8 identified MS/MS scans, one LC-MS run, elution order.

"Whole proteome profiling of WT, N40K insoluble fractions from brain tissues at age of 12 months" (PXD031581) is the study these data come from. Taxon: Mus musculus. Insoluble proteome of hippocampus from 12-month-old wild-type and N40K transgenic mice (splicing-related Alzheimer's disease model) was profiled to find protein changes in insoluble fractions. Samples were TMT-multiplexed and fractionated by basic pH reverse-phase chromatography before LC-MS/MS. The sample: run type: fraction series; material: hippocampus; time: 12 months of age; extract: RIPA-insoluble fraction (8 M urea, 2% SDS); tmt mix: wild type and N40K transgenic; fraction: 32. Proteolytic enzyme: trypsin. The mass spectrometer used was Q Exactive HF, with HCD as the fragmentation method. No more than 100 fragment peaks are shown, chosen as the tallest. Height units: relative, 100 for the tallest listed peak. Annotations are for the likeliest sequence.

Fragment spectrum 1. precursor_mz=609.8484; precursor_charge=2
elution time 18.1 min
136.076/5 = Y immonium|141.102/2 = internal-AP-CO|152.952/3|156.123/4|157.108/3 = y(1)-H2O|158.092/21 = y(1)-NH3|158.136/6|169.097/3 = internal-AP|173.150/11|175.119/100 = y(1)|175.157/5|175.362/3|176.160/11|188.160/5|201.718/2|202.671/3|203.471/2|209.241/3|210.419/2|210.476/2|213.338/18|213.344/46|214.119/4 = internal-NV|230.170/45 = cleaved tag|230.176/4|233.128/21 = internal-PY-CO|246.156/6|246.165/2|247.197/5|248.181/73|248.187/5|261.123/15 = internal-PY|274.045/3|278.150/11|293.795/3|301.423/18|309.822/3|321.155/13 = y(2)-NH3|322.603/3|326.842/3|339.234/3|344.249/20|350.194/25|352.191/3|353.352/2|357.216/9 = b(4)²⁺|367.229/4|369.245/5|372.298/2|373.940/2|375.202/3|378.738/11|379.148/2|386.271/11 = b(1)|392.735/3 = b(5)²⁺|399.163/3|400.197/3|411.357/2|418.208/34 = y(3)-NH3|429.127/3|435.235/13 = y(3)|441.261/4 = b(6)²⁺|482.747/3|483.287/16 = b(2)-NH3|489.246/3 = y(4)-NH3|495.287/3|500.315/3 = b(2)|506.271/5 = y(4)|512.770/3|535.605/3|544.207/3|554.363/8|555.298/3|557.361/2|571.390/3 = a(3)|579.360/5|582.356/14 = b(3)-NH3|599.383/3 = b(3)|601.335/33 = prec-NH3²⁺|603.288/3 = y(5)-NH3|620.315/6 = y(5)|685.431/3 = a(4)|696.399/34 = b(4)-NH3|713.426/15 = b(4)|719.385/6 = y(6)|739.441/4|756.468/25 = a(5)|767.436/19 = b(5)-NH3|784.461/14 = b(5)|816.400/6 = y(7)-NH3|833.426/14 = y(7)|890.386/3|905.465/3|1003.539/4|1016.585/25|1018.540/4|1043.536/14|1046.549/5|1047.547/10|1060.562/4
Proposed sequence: [TMT6plex]-RNVNAPYR
Confidence: confident

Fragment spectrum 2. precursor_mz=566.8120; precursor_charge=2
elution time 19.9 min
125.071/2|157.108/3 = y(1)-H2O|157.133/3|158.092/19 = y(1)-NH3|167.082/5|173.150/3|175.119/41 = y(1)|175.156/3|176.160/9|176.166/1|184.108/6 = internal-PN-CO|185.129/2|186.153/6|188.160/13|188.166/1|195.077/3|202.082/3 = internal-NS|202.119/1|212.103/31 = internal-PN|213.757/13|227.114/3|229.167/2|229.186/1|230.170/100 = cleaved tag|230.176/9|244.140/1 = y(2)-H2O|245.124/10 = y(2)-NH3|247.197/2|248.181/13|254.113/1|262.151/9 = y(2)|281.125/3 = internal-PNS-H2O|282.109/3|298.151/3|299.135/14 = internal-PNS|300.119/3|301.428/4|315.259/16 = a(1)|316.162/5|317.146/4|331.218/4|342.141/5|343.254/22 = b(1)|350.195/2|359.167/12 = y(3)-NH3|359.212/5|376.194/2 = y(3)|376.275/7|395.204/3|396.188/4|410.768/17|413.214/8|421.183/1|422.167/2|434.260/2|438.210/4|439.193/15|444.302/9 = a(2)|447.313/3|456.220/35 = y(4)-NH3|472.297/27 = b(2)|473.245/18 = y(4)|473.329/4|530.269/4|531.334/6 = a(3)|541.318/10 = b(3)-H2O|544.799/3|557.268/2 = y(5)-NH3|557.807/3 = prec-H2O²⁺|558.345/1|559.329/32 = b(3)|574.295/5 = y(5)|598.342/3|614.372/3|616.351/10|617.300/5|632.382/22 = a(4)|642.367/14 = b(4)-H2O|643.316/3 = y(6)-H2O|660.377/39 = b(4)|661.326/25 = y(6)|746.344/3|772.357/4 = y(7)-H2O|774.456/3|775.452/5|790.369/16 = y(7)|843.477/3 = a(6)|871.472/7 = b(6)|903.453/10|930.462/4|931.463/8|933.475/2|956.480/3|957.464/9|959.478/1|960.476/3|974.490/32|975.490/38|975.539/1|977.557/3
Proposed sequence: [TMT6plex]-LESTPNSR
Confidence: confident

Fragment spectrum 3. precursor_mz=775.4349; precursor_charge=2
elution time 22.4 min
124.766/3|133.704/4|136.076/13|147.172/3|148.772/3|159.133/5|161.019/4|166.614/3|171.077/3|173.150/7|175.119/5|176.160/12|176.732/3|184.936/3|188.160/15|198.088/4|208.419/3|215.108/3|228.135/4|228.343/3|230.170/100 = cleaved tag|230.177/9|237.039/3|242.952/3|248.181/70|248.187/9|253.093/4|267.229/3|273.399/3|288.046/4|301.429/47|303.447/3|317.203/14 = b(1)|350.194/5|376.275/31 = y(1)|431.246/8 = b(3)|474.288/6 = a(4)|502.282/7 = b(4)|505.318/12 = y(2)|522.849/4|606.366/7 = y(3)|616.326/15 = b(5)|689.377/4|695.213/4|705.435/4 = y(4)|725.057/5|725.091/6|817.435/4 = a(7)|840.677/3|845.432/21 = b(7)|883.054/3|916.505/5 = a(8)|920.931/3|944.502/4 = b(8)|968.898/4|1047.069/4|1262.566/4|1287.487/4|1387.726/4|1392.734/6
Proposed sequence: [TMT6plex]-SGGANTQVTEK[TMT6plex]
Confidence: confident

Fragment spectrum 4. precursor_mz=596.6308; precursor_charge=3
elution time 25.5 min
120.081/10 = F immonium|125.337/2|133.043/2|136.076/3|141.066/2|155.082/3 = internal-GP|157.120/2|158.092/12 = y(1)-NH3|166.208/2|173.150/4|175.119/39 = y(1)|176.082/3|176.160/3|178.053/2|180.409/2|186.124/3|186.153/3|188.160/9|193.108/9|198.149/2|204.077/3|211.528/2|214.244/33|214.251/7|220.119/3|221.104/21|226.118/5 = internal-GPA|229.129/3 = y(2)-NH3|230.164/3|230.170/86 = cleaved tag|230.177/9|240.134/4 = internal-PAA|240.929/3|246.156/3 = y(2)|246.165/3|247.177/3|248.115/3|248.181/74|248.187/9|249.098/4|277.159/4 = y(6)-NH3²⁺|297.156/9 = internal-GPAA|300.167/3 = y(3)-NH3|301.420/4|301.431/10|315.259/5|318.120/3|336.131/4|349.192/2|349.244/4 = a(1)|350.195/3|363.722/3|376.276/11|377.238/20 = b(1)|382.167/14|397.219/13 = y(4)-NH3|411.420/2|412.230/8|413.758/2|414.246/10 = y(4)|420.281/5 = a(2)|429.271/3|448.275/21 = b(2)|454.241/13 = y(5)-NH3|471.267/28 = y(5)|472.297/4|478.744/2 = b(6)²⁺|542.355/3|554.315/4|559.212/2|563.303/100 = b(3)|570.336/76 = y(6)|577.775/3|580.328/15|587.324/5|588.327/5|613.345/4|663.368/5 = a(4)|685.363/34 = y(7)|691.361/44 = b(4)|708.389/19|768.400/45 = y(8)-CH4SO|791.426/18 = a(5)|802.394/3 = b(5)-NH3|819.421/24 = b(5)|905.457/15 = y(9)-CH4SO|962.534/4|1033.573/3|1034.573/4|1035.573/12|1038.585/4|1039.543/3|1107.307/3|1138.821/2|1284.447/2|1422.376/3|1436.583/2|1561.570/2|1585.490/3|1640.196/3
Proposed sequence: [TMT6plex]-FADQQHM[Oxidation]DVGPAAR
Confidence: confident

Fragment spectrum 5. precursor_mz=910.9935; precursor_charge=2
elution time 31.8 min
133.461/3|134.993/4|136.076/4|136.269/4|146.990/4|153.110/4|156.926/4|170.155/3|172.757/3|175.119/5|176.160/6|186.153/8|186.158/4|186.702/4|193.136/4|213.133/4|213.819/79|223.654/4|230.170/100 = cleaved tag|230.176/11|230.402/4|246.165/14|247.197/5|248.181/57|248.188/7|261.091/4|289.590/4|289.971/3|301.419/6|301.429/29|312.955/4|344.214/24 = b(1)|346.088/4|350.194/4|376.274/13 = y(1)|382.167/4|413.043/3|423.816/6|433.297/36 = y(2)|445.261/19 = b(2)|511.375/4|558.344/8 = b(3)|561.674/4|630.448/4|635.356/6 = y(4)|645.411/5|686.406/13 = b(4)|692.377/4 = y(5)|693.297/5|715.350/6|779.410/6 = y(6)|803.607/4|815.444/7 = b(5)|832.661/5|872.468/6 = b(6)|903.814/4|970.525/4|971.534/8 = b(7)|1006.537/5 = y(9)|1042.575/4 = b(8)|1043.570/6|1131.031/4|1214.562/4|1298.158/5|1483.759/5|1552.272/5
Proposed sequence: [TMT6plex]-NTLQEGVASGSDGK[TMT6plex]
Confidence: confident

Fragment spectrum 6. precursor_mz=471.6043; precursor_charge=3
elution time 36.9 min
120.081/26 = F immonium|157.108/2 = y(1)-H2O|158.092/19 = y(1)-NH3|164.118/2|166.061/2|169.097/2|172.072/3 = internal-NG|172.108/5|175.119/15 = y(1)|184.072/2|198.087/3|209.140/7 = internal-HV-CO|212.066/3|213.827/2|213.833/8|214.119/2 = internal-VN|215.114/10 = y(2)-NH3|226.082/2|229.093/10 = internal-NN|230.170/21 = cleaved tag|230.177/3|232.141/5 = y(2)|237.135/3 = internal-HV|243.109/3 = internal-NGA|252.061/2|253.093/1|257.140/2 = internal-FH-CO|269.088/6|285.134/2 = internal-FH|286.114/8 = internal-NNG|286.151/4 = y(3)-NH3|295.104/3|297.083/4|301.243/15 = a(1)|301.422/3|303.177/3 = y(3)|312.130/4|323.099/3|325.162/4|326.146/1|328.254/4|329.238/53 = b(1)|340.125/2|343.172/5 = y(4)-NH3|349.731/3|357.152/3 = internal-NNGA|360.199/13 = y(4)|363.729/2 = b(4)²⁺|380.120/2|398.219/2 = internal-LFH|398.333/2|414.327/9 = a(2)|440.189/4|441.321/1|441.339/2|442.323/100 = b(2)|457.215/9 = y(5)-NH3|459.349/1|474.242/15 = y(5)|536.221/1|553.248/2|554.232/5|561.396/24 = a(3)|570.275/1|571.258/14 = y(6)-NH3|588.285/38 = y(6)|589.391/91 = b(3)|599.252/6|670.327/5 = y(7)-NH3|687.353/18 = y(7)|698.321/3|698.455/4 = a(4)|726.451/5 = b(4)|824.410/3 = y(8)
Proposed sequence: [TMT6plex]-VLFHVNNGAGR
Confidence: confident

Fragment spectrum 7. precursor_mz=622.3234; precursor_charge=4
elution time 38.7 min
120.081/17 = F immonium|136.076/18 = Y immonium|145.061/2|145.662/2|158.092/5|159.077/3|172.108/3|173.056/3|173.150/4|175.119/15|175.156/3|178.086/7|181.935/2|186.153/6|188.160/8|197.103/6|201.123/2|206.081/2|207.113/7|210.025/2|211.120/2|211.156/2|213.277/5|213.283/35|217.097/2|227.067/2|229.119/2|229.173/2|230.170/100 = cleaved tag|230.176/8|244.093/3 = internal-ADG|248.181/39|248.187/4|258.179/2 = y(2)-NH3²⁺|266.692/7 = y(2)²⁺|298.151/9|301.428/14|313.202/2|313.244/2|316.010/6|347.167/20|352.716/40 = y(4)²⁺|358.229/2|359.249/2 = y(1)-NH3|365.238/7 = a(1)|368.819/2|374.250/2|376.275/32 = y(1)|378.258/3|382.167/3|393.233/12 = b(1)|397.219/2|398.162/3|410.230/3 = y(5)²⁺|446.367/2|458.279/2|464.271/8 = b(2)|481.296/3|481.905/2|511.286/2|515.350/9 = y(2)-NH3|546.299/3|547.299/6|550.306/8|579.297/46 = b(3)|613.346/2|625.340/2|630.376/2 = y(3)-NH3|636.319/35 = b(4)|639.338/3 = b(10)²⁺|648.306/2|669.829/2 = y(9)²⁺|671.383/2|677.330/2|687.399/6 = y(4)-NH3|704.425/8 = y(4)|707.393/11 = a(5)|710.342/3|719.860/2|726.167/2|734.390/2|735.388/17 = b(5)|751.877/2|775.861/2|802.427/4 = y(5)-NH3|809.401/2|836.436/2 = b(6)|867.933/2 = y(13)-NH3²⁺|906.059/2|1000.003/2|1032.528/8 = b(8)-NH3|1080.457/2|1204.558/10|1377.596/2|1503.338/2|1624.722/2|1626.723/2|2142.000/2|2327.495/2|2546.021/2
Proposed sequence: [TMT6plex]-YADGVTGRVEFNEDGDRK[TMT6plex]
Confidence: confident

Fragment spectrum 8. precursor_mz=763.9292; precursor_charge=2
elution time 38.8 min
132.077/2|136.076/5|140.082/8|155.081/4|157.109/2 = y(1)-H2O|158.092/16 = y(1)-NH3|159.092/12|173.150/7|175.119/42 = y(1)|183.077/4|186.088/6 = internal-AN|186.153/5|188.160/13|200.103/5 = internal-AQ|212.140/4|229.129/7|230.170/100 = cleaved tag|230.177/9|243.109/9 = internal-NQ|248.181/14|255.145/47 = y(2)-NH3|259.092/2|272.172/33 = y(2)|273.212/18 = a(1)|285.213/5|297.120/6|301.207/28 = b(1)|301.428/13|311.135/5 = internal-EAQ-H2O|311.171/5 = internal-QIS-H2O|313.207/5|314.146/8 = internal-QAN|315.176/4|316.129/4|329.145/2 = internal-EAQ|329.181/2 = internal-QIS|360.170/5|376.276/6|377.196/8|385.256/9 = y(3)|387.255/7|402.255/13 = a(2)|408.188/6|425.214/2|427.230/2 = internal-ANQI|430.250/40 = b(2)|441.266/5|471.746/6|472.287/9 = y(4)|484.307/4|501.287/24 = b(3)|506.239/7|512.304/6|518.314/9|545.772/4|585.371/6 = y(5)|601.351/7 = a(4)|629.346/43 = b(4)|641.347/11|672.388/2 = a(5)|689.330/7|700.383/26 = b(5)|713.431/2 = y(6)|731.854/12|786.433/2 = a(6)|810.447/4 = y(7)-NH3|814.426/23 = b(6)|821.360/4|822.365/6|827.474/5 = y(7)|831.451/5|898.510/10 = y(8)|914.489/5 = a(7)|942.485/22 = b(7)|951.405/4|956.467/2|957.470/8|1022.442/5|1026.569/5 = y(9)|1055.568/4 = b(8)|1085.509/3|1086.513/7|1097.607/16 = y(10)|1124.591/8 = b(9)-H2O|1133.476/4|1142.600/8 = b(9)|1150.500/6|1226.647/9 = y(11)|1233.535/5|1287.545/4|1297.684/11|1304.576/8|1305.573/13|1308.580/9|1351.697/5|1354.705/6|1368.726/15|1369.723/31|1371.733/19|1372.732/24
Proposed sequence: [TMT6plex]-AEAQANQISLPR
Confidence: confident